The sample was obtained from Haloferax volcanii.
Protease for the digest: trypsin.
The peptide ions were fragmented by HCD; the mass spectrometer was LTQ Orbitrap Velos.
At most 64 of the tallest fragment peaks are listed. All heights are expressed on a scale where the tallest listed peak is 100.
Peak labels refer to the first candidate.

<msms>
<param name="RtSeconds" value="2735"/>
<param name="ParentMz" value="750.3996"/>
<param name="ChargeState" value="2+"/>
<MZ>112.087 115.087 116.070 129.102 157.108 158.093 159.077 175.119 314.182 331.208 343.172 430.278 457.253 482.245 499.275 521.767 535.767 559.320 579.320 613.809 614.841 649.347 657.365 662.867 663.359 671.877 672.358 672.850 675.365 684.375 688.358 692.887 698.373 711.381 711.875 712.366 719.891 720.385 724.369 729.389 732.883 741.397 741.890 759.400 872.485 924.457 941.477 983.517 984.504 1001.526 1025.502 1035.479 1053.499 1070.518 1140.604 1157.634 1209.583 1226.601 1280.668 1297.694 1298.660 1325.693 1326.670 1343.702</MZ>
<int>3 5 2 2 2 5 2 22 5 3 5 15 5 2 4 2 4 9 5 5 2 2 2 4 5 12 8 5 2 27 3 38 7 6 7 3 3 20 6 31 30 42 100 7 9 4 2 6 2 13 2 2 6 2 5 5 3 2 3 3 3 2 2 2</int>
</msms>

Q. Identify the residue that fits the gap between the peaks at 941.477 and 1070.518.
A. It works out to 129.041, which fits glutamate (E) (residue mass 129.043).

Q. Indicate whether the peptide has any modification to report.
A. No, nothing to report.

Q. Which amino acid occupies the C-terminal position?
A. Arginine, R.

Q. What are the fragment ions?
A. y1 +R 175.119, y3 +GV 331.208, y4 +V 430.278, y5 +E 559.320, y6 +E 688.358, y7 +A 759.400, y8 +L 872.485, y9 +E 1001.526, y10 +R 1157.634, y10^2+ 579.320, y11^2+ +R 657.365, y12^2+ +A 692.887, b3 +DAR 343.172, b4 +R 499.275, b6 +EL 741.397, b8 +AE 941.477, b9 +E 1070.518, b9^2+ 535.767, b11 +VG 1226.601, b11^2+ 613.809, b12 +V 1325.693, y1-H2O 157.108, y1-NH3 158.093, y3-NH3 314.182, y9-H2O 983.517, y9-NH3 984.504, y10-NH3 1140.604, y12-NH3^2+ 684.375, b4-NH3 482.245, b6-NH3 724.369, b8-NH3 924.457, b9-NH3 1053.499, b11-NH3 1209.583, a2 159.077, a12 1297.694, p-NH3^2+ 741.890, immonium R-NH3 112.087

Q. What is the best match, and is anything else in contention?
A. DARRELAEEVGVR
How sure: confident
Other possibilities: none

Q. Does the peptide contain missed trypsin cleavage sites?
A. Missed after R3 and R4; count 2.